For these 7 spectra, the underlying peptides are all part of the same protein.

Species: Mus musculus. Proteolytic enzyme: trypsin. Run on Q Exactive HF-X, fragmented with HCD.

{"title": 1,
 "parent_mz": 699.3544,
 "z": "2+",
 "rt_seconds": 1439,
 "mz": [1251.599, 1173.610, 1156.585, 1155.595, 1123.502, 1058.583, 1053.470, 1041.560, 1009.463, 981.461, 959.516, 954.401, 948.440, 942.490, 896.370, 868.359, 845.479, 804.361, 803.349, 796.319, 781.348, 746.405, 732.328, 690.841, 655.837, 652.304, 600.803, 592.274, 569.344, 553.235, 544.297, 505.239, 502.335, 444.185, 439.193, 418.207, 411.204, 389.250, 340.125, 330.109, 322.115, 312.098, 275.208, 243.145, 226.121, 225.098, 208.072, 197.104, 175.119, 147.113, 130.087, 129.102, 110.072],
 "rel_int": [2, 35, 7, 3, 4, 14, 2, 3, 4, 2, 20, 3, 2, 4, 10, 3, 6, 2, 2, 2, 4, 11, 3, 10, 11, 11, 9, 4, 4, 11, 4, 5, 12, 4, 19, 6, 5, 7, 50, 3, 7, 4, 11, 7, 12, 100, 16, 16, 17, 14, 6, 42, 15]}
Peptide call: SHDVNVEDLNKK
Confidence: very strong
Fragment annotation: 110.072 = H immonium, 129.102 = y1-H2O, 130.087 = y1-NH3, 147.113 = y1, 197.104 = a2, 225.098 = b2, 243.145 = int(NK), 275.208 = y2, 322.115 = b3-H2O, 340.125 = b3, 389.250 = y3, 439.193 = b4, 502.335 = y4, 553.235 = b5, 652.304 = b6, 655.837 = y11++, 690.841 = parent-NH3++, 746.405 = y6, 781.348 = b7, 845.479 = y7, 896.370 = b8, 942.490 = y8-NH3, 959.516 = y8, 981.461 = a9, 1009.463 = b9, 1041.560 = y9-NH3, 1058.583 = y9, 1123.502 = b10, 1155.595 = y10-H2O, 1156.585 = y10-NH3, 1173.610 = y10, 1251.599 = b11

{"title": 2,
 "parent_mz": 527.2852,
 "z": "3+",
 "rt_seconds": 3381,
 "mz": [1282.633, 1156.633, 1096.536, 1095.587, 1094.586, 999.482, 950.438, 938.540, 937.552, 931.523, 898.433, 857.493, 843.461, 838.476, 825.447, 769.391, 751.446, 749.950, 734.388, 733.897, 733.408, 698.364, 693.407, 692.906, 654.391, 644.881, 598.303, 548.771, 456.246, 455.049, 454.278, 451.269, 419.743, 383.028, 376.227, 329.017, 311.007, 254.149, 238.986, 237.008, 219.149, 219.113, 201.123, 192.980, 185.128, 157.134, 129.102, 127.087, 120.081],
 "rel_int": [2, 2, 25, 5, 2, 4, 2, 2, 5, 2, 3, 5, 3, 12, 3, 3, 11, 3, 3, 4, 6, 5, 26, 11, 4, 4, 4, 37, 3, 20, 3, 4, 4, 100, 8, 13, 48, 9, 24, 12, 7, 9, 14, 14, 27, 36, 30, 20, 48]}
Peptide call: LALSVPTEKFESMK
Confidence: very strong
Fragment annotation: 120.081 = F immonium, 129.102 = y1-H2O, 157.134 = a2, 185.128 = b2, 456.246 = int(PTEK), 548.771 = y9++, 598.303 = y10++, 698.364 = y12++, 769.391 = y6, 898.433 = y7, 999.482 = y8, 1096.536 = y9, 1282.633 = y11

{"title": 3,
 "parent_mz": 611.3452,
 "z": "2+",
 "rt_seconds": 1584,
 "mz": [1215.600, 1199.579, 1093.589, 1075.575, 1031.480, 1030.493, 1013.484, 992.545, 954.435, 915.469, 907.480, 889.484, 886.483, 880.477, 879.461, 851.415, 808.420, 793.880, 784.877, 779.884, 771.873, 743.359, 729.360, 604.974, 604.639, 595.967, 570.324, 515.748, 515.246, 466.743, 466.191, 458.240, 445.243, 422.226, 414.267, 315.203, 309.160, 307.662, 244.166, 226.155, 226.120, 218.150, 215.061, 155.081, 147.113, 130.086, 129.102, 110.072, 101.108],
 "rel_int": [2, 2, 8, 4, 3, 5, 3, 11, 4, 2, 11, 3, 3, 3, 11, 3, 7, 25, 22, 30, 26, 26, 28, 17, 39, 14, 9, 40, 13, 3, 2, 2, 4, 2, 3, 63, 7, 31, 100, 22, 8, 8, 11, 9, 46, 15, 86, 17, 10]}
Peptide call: KTLSSQYVPAK
Confidence: very strong
Fragment annotation: 101.108 = a1, 129.102 = y1-H2O, 130.086 = y1-NH3, 147.113 = y1, 218.150 = y2, 315.203 = y3, 414.267 = y4, 445.243 = b8-H2O++, 466.191 = int(SSQY), 808.420 = b7, 879.461 = y8, 889.484 = b8-H2O, 907.480 = b8, 992.545 = y9, 1075.575 = b10, 1093.589 = y10

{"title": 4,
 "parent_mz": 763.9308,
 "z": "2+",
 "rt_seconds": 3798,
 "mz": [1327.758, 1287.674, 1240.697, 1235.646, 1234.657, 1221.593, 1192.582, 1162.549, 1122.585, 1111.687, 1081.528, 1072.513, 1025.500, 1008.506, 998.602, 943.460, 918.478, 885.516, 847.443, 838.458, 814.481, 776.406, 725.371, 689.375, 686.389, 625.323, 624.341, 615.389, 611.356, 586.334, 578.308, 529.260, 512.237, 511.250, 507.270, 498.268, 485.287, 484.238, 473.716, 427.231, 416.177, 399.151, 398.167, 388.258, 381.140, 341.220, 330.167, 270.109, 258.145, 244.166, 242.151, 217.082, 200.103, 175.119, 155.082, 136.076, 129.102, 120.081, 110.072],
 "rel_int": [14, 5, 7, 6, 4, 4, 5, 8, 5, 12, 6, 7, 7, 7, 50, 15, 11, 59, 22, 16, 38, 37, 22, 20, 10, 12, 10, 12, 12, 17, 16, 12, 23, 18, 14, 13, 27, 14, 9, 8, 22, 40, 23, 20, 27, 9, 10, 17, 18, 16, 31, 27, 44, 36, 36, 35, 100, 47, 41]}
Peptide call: QASEILAAQNLLQK
Confidence: very strong
Fragment annotation: 129.102 = y1-H2O, 200.103 = b2, 258.145 = y2-NH3, 270.109 = b3-NH3, 330.167 = int(SEI), 341.220 = int(NLL), 388.258 = y3, 398.167 = b4-H2O, 399.151 = b4-NH3, 416.177 = b4, 427.231 = int(AQNL), 511.250 = b5-H2O, 512.237 = b5-NH3, 529.260 = b5, 615.389 = y5, 624.341 = b6-H2O, 625.323 = b6-NH3, 814.481 = y7, 885.516 = y8, 998.602 = y9, 1008.506 = b10-H2O, 1111.687 = y10, 1122.585 = b11-NH3, 1327.758 = y12

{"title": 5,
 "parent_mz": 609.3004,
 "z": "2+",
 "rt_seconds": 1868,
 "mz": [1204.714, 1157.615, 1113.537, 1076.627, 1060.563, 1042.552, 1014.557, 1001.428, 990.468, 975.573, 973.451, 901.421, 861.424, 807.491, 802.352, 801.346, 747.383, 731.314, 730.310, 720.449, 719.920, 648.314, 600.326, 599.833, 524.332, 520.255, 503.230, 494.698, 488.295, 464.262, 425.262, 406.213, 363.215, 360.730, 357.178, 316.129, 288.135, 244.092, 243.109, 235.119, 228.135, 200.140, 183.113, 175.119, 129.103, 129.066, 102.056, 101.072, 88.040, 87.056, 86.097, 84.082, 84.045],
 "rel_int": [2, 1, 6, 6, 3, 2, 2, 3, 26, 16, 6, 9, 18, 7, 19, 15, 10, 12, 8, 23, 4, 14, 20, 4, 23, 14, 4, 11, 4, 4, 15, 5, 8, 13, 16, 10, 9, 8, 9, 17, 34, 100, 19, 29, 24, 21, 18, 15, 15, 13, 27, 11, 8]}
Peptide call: NLENVQNQMK
Confidence: very strong
Fragment annotation: 84.045 = E-H2O immonium, 84.082 = K-NH3 immonium, 86.097 = L/I immonium, 87.056 = a1, 101.072 = Q immonium, 102.056 = E immonium, 129.103 = y1-H2O, 200.140 = a2, 228.135 = b2, 357.178 = b3, 406.213 = y3, 503.230 = y4-NH3, 520.255 = y4, 648.314 = y5, 747.383 = y6, 861.424 = y7, 973.451 = y8-NH3, 990.468 = y8

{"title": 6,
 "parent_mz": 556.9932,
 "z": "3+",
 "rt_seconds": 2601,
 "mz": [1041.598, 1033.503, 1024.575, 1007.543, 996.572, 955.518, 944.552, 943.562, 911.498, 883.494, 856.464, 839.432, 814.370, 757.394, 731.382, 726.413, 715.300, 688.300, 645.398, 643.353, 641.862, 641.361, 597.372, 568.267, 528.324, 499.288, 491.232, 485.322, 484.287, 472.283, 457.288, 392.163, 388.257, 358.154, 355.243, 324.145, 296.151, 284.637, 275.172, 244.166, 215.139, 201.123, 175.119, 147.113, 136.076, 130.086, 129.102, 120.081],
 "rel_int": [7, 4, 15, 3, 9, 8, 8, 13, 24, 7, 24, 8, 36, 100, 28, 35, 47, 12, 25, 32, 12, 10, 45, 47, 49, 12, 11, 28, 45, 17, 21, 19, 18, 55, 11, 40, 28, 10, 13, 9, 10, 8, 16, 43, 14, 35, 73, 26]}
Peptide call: RVVELEGQLKELGAK
Confidence: very strong
Fragment annotation: 120.081 = b2-NH3++, 129.102 = y1-H2O, 130.086 = y1-NH3, 147.113 = y1, 201.123 = y2-NH3, 275.172 = y3, 355.243 = b3, 388.257 = y4, 472.283 = y9++, 484.287 = b4, 499.288 = y5-H2O, 597.372 = b5, 641.361 = b11++, 641.862 = b11++ M+1, 645.398 = y6, 726.413 = b6, 883.494 = a8, 911.498 = b8, 943.562 = y9, 1007.543 = b9-NH3, 1024.575 = b9
Likely also present: HWPFM(+15.99)VVNDAGRPK (3+), giving 244.166 = y2, 324.145 = b2, 457.288 = y4, 528.324 = y5, 568.267 = b4, 643.353 = y6, 715.300 = b5, 757.394 = y7, 814.370 = b6, 856.464 = y8

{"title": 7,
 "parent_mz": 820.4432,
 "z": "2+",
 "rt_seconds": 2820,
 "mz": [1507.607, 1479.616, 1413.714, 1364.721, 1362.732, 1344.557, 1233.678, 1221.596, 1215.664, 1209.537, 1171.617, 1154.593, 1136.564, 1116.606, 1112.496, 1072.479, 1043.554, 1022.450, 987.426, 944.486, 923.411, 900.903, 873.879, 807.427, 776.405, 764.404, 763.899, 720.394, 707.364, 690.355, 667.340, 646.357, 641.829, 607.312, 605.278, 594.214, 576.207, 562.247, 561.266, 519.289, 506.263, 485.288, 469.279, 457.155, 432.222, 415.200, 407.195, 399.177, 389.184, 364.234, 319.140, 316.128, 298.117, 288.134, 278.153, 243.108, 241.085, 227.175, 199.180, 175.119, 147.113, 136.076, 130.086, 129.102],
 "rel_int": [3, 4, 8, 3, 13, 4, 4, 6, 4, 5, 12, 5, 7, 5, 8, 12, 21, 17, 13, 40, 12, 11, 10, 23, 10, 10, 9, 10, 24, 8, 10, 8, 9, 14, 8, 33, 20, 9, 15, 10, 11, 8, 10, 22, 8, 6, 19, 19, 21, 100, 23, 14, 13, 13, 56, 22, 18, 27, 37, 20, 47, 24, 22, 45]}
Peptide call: LLNQQVHSLTVEMK
Confidence: very strong
Fragment annotation: 129.102 = y1-H2O, 130.086 = y1-NH3, 147.113 = y1, 199.180 = a2, 227.175 = b2, 243.108 = int(NQ), 278.153 = y2, 389.184 = y3-H2O, 407.195 = y3, 469.279 = b4, 506.263 = y4, 607.312 = y5, 641.829 = y11-NH3++, 707.364 = y12++, 720.394 = y6, 763.899 = y13++, 764.404 = y13++ M+1, 807.427 = y7, 944.486 = y8, 1043.554 = y9, 1116.606 = b10-H2O, 1154.593 = y10-NH3, 1171.617 = y10, 1362.732 = b12, 1413.714 = y12

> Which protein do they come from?
Uveal autoantigen with coiled-coil domains and ankyrin repeats (Uaca, Q8CGB3).

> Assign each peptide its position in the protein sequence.
RVVELEGQLKELGAK (613-627), LALSVPTEKFESMK (628-641), LLNQQVHSLTVEMK (730-743), SHDVNVEDLNKK (758-769), KTLSSQYVPAK (855-865), NLENVQNQMK (912-921), QASEILAAQNLLQK (1098-1111).

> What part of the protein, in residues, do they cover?
They cover 6% of the protein, 90 of its 1411 residues.